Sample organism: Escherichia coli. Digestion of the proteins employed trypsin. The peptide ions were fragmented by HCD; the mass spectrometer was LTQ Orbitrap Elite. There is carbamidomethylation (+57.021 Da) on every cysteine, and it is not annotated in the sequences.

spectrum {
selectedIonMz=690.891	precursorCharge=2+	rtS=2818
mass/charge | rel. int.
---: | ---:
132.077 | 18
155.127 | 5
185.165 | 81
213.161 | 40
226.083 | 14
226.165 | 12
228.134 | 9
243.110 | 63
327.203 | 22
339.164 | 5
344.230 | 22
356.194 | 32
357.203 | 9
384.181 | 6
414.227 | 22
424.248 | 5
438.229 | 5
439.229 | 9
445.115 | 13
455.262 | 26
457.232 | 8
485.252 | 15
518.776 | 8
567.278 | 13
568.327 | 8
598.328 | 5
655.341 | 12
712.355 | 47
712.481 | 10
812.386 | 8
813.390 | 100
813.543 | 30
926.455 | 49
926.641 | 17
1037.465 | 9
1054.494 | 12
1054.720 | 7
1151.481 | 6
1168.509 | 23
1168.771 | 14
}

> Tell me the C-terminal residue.
Lysine (K).

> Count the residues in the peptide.
Residue count: 14.

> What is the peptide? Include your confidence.
VINQLTGGLAGMAK[Label:13C(6)15N(2)]
Certainty: 99%
Alternatives: none

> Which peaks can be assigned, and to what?
155.13 = y1, 185.17 = a2, 213.16 = b2, 226.17 = y2, 228.13 = GGL internal, 327.20 = b3, 356.19 = INQ internal, 357.20 = y3, 414.23 = y4, 438.23 = b4-NH3, 455.26 = b4, 485.25 = y5